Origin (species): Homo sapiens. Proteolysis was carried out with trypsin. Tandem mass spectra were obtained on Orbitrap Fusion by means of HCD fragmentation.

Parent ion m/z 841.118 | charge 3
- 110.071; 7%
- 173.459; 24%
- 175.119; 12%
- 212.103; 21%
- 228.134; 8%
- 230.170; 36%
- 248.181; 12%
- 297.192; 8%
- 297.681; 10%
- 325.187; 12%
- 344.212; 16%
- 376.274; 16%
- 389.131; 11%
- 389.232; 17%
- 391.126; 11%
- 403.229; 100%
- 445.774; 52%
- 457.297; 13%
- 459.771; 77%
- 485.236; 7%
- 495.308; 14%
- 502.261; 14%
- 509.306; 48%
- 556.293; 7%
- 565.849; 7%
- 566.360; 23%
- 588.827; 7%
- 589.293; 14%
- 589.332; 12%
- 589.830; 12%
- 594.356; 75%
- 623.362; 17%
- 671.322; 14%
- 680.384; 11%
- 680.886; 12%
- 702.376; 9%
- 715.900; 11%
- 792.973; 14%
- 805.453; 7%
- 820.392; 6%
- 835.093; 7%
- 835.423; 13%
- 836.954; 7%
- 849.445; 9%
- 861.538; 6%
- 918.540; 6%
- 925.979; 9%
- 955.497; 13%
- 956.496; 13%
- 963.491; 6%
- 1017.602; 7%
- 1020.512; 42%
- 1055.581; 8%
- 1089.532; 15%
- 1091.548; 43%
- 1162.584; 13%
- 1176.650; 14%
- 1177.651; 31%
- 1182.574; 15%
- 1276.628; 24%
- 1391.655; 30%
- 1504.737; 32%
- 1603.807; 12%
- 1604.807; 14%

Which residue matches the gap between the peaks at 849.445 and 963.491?
Gap 114.046: asparagine (N), residue mass 114.043.

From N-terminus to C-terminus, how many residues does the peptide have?
The peptide has 22 residues.

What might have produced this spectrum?
(tmt)-VAGHPNIVIN(deam)NAAGNFISPTER - near certain

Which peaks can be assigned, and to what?
mz,ion
110.071,Imm-H
175.119,y1+
212.103,int PN
228.134,int NI
230.170,cleaved tag
297.681,b4++
325.187,int PNI
403.229,b6++
457.297,b3+
459.771,b7++
485.236,y4-NH3+
502.261,y4+
509.306,b8++
565.849,b9++
566.360,a4+
589.293,y5+
594.356,b4+
623.362,b10++
680.384,b11++
680.886,b11++ M+1
702.376,y6+
715.900,b12++
805.453,b6+
836.954,b15++
849.445,y7+
918.540,b7+
955.497,y18-H2O++
963.491,y8+
1017.602,b8+
1020.512,y9+
1091.548,y10+
1162.584,y11+
1276.628,y12+
1391.655,y13+
1504.737,y14+
1603.807,y15+
1604.807,y15+ M+1